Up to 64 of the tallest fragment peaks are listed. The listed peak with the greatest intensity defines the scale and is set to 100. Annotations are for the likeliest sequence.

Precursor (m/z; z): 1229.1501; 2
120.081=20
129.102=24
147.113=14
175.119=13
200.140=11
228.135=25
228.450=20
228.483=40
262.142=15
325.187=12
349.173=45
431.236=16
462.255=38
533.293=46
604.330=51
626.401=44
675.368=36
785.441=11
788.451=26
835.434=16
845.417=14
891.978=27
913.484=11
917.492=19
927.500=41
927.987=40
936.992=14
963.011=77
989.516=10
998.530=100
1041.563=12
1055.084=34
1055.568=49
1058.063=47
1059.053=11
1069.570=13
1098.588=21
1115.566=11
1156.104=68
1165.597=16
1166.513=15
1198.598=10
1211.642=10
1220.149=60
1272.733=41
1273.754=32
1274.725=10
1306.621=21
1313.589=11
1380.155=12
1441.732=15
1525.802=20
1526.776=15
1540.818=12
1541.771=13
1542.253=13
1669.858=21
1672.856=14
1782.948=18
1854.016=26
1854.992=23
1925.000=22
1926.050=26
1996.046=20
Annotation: {"147.113": "y1 +K", "262.142": "y2 +D", "349.173": "y3 +S", "462.255": "y4 +L", "533.293": "y5 +A", "604.330": "y6 +A", "675.368": "y7 +A", "788.451": "y8 +L", "917.492": "y9 +E", "1525.802": "y14", "1672.856": "y15 +F", "936.992": "y17(2+) +SL", "1058.063": "y19(2+) +LE", "1115.566": "y20(2+) +D", "785.441": "b7", "1069.570": "b9 +FH", "1441.732": "b12 +RSE", "1540.818": "b13 +V", "1669.858": "b14 +E", "835.434": "b14(2+)", "1782.948": "b15 +L", "891.978": "b15(2+)", "927.500": "b16(2+) +A", "1925.000": "b17 +A", "963.011": "b17(2+)", "1996.046": "b18 +A", "998.530": "b18(2+)", "1055.084": "b19(2+) +L", "1098.588": "b20(2+) +S", "1156.104": "b21(2+) +D", "129.102": "y1-H2O", "1854.992": "y17-H2O", "927.987": "y17-H2O(2+)", "325.187": "b3-H2O", "989.516": "b18-H2O(2+)", "1220.149": "prec-H2O(2+)", "120.081": "immonium F"}
Peptide call: VKDLESLFHRSEVELAAALSDK
Match confidence: confident
Alternative assignments: none
Molecular formula: C108H177N29O36 | Calculated monoisotopic mass: 2456.2911 Da | Mass error: -2.2 ppm | Intensity explained: 67% | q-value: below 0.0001 | Measured neutral mass: 2456.286 Da | Order taken from the database: V1-K2, L4-E5, S6-L7, R10-E12

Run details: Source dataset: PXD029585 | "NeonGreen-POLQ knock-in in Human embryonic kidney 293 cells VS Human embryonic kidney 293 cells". organism=Homo sapiens. Recorded for this sample: strain: HEK-293T; material: nuclear extract; extract: mNeonGreen-Trap immunoprecipitation. Digestion: trypsin. Spectra were acquired by HCD fragmentation; the instrument was Orbitrap Exploris 480.